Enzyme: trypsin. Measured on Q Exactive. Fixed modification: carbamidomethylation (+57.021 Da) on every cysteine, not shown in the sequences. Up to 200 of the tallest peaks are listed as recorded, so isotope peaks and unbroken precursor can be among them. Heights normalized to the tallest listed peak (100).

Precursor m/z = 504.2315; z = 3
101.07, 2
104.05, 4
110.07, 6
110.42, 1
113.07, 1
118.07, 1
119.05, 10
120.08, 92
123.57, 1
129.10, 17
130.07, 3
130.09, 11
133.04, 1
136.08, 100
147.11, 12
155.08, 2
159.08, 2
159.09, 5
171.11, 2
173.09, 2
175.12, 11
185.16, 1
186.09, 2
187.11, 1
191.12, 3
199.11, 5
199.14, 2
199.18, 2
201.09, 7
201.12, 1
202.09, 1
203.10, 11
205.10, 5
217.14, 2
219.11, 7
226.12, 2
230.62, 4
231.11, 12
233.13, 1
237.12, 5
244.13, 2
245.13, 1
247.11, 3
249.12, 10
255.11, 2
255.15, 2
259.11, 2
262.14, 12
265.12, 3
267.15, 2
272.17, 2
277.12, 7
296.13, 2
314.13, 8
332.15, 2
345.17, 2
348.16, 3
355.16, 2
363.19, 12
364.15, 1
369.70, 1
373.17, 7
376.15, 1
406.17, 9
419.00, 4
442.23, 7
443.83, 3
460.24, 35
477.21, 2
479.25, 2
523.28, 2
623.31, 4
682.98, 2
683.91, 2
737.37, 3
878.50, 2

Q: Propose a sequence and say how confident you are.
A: EFFAEYTYPTDK [99%]

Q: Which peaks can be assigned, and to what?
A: imm F at 120.08, y1-H2O at 129.10, y1-NH3 at 130.09, imm Y at 136.08, y1 at 147.11, internal PT-CO at 171.11, y3-H2O++ at 173.09, internal FA-CO at 191.12, internal PT at 199.11, internal AE at 201.09, internal FA at 219.11, y4++ at 230.62, internal YT-CO at 237.12, y2-H2O at 244.13, internal YT-H2O at 247.11, a2 at 249.12, b2-H2O at 259.11, y2 at 262.14, internal YT at 265.12, b2 at 277.12, internal PTD-H2O at 296.13, internal PTD at 314.13, y3-H2O at 345.17, internal FAE at 348.16, y3 at 363.19, internal AEY at 364.15, b3-H2O at 406.17, y4-H2O at 442.23, y4 at 460.24, b4-H2O at 477.21, y5 at 623.31

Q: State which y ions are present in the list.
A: y1, y2, y3, y4 and y5.